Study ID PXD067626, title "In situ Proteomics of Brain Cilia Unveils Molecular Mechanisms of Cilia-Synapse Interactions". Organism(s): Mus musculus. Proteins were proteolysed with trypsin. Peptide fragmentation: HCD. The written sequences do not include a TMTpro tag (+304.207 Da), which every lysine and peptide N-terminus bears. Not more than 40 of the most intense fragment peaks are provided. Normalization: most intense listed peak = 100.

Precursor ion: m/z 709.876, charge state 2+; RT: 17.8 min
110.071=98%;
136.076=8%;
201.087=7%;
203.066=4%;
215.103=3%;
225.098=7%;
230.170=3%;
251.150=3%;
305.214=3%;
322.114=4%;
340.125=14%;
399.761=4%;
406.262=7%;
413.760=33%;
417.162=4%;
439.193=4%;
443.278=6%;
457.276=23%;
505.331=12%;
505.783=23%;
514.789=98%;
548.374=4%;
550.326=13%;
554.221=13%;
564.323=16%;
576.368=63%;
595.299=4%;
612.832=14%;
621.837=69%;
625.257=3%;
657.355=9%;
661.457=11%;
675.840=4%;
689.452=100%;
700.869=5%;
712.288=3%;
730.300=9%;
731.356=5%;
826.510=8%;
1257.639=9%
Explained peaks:
730.300	y7
406.262	b1
505.331	b2
576.368	b3
689.452	b4
826.510	b5
413.760	b5^2
457.276	b6^2
514.789	b7^2
564.323	b8^2
621.837	b9^2
657.355	b10^2
712.288	y7-H2O
505.783	b7-H2O^2
612.832	b9-H2O^2
548.374	a3
661.457	a4
700.869	parent-H2O^2
203.066	int. SD
215.103	int. DV
225.098	int. HS
251.150	int. IH
322.114	int. HSD-H2O
340.125	int. HSD
417.162	int. SDVD
439.193	int. HSDV
110.071	imm(H)
305.214	tag ion
Peptide call: TVAIHSDVDAS
Reliability: confident
Mods: only the fixed ones
Elemental formula: C54[13C]7H100N14[15N]2O22
Monoisotopic mass: 1417.7374 Da
Backbone bonds with an ion: 10 of 10
Source protein: Propionyl-CoA carboxylase alpha chain, mitochondrial (Pcca, Q91ZA3)
Location: 85-95
Observed mass: 1417.737 Da
Order not fixed by the main ion series: none